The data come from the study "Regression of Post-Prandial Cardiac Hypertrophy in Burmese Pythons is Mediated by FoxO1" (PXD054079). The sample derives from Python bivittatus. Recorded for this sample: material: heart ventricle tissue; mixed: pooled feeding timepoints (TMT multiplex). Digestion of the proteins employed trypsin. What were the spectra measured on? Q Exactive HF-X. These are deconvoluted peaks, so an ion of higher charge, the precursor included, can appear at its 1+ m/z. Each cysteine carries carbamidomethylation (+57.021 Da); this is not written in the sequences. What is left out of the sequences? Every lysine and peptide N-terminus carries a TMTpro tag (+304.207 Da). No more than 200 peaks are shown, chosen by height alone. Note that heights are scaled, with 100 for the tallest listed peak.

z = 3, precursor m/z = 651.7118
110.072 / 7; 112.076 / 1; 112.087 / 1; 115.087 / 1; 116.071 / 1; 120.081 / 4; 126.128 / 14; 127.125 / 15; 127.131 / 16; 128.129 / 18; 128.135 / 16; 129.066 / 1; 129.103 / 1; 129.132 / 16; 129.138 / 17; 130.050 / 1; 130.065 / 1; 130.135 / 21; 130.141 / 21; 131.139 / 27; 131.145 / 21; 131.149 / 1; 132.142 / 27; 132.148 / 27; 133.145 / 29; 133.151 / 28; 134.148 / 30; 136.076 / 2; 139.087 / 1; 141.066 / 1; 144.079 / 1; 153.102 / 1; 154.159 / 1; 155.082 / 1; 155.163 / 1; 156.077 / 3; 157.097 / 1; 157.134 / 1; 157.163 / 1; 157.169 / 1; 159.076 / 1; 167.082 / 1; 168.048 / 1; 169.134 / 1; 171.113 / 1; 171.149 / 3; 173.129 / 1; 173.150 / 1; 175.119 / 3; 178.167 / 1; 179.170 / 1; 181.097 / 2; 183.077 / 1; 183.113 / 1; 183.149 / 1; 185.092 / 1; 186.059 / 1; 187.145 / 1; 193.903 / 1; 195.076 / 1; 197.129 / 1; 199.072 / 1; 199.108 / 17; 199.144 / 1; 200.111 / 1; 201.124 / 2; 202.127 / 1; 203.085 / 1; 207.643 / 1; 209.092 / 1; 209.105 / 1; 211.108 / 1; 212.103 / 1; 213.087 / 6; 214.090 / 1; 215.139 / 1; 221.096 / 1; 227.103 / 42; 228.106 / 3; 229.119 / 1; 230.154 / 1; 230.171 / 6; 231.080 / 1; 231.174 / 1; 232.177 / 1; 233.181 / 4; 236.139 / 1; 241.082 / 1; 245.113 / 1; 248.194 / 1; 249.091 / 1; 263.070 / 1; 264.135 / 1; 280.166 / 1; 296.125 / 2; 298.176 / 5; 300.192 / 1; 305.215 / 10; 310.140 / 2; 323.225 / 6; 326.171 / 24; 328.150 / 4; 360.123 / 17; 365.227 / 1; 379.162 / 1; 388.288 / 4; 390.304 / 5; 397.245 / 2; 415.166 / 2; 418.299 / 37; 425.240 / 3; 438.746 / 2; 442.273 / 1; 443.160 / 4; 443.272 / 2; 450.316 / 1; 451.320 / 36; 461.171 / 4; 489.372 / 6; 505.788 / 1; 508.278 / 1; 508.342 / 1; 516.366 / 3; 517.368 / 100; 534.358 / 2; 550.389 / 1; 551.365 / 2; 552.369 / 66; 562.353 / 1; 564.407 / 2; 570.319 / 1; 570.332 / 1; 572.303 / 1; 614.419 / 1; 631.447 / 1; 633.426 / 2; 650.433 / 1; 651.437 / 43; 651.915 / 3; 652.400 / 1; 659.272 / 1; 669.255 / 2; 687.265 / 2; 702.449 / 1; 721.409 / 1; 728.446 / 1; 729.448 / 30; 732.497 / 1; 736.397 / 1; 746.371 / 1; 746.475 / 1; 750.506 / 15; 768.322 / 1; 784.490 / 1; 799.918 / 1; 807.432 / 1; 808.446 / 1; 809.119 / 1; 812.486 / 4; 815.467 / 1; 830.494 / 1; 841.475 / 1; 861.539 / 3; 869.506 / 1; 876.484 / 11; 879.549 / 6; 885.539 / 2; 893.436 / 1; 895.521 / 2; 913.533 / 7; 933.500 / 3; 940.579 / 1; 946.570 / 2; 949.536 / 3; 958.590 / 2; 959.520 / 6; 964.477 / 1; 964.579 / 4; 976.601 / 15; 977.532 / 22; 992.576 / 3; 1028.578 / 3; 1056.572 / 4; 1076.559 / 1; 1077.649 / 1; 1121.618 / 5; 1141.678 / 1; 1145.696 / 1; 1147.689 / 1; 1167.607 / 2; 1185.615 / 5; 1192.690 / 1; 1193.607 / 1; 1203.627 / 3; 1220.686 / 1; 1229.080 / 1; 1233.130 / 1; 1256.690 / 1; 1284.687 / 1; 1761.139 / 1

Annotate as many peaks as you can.
y1 +K 451.32, y2 +T 552.37, y4 +VV 750.51, y5 +E 879.55, y6 +P 976.60, y7 +T 1077.65, b1 +L 418.30, b2 +V 517.37, b3 +P 614.42, b4 +D 729.45, b5 +M[Oxidation] 876.48, b6 +T 977.53, b8 +PE 1203.63, y2-H2O 534.36, y3-H2O 633.43, y4-H2O 732.50, y5-H2O 861.54, y6-H2O 958.59, b5-CH4SO 812.49, b6-CH4SO 913.53, b6-H2O 959.52, b7-H2O 1056.57, b8-H2O 1185.62, b9-H2O 1284.69, a1 390.30, a2 489.37, a6 949.54, VP-CO internal 169.13, TP-CO internal 171.11, VV-CO internal 171.15, VT-CO internal 173.13, TP-H2O internal 181.10, VT-H2O internal 183.11, PD-CO internal 185.09, VP internal 197.13, TP internal 199.11, VV internal 199.14, VT internal 201.12, PE-H2O internal 209.09, EV-H2O internal 211.11, PD internal 213.09, M[Oxidation]T-CO internal 221.10, PE internal 227.10, EV internal 229.12, M[Oxidation]T-H2O internal 231.08, M[Oxidation]T internal 249.09, DM[Oxidation] internal 263.07, VVT internal 300.19, TPE-H2O internal 310.14, PEV internal 326.17, TPE internal 328.15, PDM[Oxidation] internal 360.12, PEVV internal 425.24, PDM[Oxidation]T internal 461.17, PDM[Oxidation]TPE internal 687.27, whole tag 305.22, tag reporter 126.13, tag reporter 127.13, tag reporter 127.13, tag reporter 128.13, tag reporter 128.14, tag reporter 129.13, tag reporter 129.14, tag reporter 130.14, tag reporter 130.14, tag reporter 131.14, tag reporter 131.15, tag reporter 131.15, tag reporter 132.14, tag reporter 132.15, tag reporter 133.15, tag reporter 133.15, tag reporter 134.15, TP internal iso1 200.11, VT internal iso1 202.13, PD internal iso1 214.09, PE internal iso1 228.11

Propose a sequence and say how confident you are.
- LVPDM[Oxidation]TPEVVTK [99%]

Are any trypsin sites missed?
Missed sites: 0.

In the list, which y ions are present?
y1, y2, y4, y5, y6 and y7.

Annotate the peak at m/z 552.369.
Ion y2 is the peak at m/z 552.369: the last 2 residues (TK), charge 1+.

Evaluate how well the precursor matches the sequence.
Error -0.7 ppm vs. calculated m/z 651.7123.